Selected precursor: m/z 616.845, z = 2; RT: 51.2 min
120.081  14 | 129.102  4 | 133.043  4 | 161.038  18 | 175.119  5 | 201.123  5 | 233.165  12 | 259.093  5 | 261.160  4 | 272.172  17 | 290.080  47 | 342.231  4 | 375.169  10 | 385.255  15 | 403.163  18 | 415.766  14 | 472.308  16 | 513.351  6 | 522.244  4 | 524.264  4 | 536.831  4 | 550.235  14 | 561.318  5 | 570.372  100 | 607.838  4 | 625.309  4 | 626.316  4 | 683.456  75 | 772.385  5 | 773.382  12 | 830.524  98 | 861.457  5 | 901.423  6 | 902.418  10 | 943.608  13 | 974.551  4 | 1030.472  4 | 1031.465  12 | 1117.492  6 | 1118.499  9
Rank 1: C(+57.02)EIFIGKLPR
Confidence in the match: confident, 99%
Modifications: carbamidomethylation on C1 | Formula: C56H93N15O14S | Theoretical neutral mass: 1231.6747 Da | Cleavages seen: 9 of 9 | Protein match: APOBEC1 complementation factor (A1CF, Q9NQ94) | Protein positions: 56-65 | Taxon: Homo sapiens | Precursor neutral mass: 1231.675 Da | Order taken from the database: none
Assigned peaks:
F immonium	120.081
a1	133.043
y1	175.119
int IF-CO	233.165
int IF	261.160
y2	272.172
b2	290.080
y6++	342.231
a3	375.169
y3	385.255
b3	403.163
y7++	415.766
y8++	472.308
y4	513.351
y9++	536.831
b4	550.235
y5	570.372
p-H2O++	607.838
y6	683.456
y7	830.524
y8	943.608

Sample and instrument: organism=Homo sapiens. MS2 fragmentation method: HCD.